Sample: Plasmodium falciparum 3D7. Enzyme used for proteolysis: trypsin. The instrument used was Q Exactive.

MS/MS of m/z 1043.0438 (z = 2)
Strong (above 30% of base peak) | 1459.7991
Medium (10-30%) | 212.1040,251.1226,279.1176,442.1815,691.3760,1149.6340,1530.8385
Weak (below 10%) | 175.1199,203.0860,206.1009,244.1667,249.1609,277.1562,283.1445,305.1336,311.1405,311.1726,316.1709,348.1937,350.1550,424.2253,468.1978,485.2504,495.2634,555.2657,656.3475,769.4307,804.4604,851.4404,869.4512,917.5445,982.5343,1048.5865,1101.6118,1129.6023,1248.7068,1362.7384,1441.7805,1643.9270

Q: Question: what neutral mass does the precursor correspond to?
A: From (m/z − 1.00728) × 2 we get 2084.073 Da.

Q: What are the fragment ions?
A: y1 +R = 175.1199; y7 = 691.3760; y8 +L = 804.4604; y9 +L = 917.5445; y10 +M = 1048.5865; y11 +T = 1149.6340; y12 +V = 1248.7068; y13 +N = 1362.7384; y14 +P = 1459.7991; y15 +A = 1530.8385; y16 +L = 1643.9270; b2 +MF = 279.1176; b3 +Y = 442.1815; b4 +L = 555.2657; y14-H2O = 1441.7805; a2 = 251.1226; int. PN = 212.1040; int. YL-CO = 249.1609; int. YL = 277.1562; int. FY-CO = 283.1445; int. FY = 311.1405; int. PNV = 311.1726; int. YLA = 348.1937; int. FYL = 424.2253; int. FYLA = 495.2634; int. PNVTML = 656.3475

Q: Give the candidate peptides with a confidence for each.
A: MFYLAPNVTMLLGSSLTAR (confidence 0.99)

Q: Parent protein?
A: U4/U6 small nuclear ribonucleoprotein PRP31, putative (PF3D7_0409100, C0H4A0), residues 272 to 290.

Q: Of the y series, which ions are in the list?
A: y1, y7, y8, y9, y10, y11, y12, y13, y14, y15 and y16.